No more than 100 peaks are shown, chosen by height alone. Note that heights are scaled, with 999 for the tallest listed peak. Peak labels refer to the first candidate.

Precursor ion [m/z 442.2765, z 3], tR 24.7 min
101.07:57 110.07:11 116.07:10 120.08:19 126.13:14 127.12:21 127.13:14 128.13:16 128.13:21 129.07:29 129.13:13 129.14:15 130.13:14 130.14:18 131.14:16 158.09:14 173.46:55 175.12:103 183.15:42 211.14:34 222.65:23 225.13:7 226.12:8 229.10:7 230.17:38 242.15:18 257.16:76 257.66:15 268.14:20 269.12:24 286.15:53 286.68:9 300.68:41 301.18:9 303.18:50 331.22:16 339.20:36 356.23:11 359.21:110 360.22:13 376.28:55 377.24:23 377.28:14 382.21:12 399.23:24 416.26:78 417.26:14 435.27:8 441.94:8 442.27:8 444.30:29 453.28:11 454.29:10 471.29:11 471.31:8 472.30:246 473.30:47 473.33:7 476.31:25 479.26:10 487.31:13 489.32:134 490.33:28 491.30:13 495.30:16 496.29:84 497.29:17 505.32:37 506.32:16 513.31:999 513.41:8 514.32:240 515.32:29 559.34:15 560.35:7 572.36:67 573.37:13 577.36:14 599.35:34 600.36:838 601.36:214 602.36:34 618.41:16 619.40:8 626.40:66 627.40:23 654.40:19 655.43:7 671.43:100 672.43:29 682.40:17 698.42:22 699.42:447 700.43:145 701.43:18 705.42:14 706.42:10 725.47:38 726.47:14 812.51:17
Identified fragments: y1 +R 175.12 | y2 +Q 303.18 | y3 +L 416.26 | y4 +P 513.31 | y4++ 257.16 | y5 +I 626.40 | y6 +V 725.47 | b1 +[TMT6plex]-E 359.21 | b2 +I 472.30 | b3 +Q 600.36 | b4 +V 699.42 | b5 +I 812.51 | y1-NH3 158.09 | y2-NH3 286.15 | y3-NH3 399.23 | y4-H2O 495.30 | y4-NH3 496.29 | b4-NH3 682.40 | a1 331.22 | a2 444.30 | a3 572.36 | a4 671.43 | precursor+++ 442.27 | IP-CO internal 183.15 | IP internal 211.14 | IQ internal 242.15 | PLQ internal 339.20 | immonium Q 101.07 | tag ion 230.17 | reporter ion 126.13 | reporter ion 127.12 | reporter ion 127.13 | reporter ion 128.13 | reporter ion 128.13 | reporter ion 129.13 | reporter ion 129.14 | reporter ion 130.13 | reporter ion 130.14 | reporter ion 131.14 | y4++ iso1 257.66 | b1 iso1 360.22 | y3 iso1 417.26 | b2 iso1 473.30 | y4-NH3 iso1 497.29 | y4 iso1 514.32 | y4 iso2 515.32 | a3 iso1 573.37 | b3 iso1 601.36 | b3 iso2 602.36 | y5 iso1 627.40 | a4 iso1 672.43 | b4 iso1 700.43 | b4 iso2 701.43 | y6 iso1 726.47
Best candidate: [TMT6plex]-EIQVIPLQR [99%]
Modifications: a TMT 6/10/11-plex tag on the N-terminus
Elemental formula: C57[13C]4H106N15[15N]O16
Calculated mass: 1323.8077 Da
Precursor mass error: -0.0 ppm
Share of listed intensity explained: 84%
Bonds covered: 8 of 8
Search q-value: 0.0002
From protein: Inositol monophosphatase 1 (IMPA1, P29218)
Species: Homo sapiens
Precursor neutral mass: 1323.808 Da
Stretches of unproven order: none

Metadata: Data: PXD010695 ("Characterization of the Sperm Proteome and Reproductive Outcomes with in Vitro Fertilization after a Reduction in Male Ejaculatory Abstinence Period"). Organism: Homo sapiens. Sample conditions: material: sperm from semen; clinical group: normal. Proteins were proteolysed with trypsin. Acquisition details: instrument Orbitrap Fusion, fragmentation HCD.